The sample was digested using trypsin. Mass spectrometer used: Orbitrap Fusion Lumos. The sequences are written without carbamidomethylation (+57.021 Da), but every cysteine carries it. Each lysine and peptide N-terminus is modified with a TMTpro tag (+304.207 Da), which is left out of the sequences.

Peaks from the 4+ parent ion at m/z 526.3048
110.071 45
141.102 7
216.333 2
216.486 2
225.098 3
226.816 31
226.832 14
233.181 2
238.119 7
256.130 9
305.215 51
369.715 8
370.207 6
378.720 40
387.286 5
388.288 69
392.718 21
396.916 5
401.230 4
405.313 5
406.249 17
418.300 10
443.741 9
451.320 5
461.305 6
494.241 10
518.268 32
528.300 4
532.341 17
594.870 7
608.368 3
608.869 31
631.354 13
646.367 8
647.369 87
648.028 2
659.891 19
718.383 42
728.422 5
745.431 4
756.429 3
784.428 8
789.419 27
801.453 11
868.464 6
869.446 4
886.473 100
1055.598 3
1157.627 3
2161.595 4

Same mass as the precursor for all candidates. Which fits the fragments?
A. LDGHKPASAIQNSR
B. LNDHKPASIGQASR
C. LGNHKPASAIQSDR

B: LNDHKPASIGQASR. Compare the matched b and y ions: 1 for A, 15 for B and 1 for C.

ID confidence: 0.99
Identified fragments:
110.071 imm. H
238.119 int(PAS-H2O)
256.130 int(PAS)
305.215 tag ion
370.207 int(IGQA)
392.718 b4++
406.249 b5+++
418.300 b1+
443.741 y9++
518.268 y5+
532.341 b2+
608.869 b5++
631.354 y6+
647.369 b3+
659.891 y10++
718.383 y7+
728.422 y11++
756.429 a4+
784.428 b4+
789.419 y8+
868.464 y9-H2O+
869.446 y9-NH3+
886.473 y9+